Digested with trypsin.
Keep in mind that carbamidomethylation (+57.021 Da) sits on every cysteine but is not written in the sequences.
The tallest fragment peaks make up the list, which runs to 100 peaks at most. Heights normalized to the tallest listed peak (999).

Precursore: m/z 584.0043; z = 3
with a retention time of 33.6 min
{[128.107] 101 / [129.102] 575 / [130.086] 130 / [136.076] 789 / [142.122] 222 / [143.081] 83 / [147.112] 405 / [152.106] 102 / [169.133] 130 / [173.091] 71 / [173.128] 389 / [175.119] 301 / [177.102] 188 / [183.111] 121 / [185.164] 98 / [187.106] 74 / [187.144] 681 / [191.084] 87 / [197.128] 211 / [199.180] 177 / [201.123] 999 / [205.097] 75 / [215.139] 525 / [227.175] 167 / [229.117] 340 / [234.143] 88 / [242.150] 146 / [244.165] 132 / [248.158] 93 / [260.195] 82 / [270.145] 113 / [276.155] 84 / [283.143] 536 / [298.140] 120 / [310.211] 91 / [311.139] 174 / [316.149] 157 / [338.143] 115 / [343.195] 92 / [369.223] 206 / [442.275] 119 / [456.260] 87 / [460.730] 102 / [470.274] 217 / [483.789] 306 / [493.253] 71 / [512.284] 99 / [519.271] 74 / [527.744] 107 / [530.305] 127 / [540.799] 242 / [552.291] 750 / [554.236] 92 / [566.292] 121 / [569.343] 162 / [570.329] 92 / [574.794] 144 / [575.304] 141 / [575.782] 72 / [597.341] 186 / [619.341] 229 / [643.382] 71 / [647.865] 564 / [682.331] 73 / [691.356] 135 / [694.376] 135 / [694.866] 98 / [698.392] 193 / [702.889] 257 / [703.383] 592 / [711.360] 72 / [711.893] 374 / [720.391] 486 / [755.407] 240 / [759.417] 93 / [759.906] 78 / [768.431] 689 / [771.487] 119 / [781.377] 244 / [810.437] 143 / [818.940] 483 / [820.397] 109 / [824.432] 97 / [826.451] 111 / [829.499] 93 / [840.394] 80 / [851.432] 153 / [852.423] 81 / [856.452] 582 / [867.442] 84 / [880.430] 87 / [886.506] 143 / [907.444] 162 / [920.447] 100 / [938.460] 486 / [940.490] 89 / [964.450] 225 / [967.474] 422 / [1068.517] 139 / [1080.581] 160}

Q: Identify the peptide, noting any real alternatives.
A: LTIQTIGHDKINQLR
Confidence: 0.99
Competing matches: none close

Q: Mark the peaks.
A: y13++ 768.43; a2 187.14; y12-NH3++ 703.38; y11++ 647.87; b2 215.14; y12++ 711.89; y1 175.12; y12-H2O++ 702.89; y9++ 540.80; b2-H2O 197.13; y10++ 597.34; y9 1080.58; y7 886.51; y14-NH3++ 810.44; y4 530.31; y6 771.49; y8++ 512.28; y13-H2O++ 759.42; int(TIQ) 343.20; b3-H2O 310.21; y5 643.38